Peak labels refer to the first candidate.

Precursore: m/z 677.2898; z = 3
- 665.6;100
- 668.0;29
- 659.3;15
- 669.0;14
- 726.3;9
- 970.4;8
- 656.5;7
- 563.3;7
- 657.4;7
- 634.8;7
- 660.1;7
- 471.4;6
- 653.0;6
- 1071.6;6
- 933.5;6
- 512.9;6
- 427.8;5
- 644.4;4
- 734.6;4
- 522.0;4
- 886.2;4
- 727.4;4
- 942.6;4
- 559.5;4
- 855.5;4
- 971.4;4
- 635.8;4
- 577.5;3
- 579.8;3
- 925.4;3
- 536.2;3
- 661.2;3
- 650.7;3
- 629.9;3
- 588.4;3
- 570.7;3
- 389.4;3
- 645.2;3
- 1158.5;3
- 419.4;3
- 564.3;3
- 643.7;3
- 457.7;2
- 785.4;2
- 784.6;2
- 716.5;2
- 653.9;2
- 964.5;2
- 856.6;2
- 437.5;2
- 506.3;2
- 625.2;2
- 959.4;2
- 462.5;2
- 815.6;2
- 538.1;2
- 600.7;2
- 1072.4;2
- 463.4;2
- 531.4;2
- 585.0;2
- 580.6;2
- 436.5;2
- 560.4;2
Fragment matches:
506.3 y4
563.3 y5 +G
726.3 y6 +Y
855.5 y7 +E
970.4 y8 +D
1071.6 y9 +T
536.2 y9^2
1158.5 y10 +S
959.4 b10
659.3 a7
564.3 y5+i
727.4 y6+i
856.6 y7+i
971.4 y8+i
1072.4 y9+i
Leading candidate: GTGNHGYNASTDEYGDMLK
Match confidence: 99%
Mass error: -0.4 ppm; Explained intensity: 19%; Backbone bonds with an ion: 7 of 18; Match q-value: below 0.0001; Residues whose order the peaks leave open: G1-A9, D16-K19

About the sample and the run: The study's record names Bathymodiolus thermophilus and Bathymodiolus azoricus. The sample: material: gill tissue. The protease here was trypsin. Fragment m/z values are accurate only to about 0.5.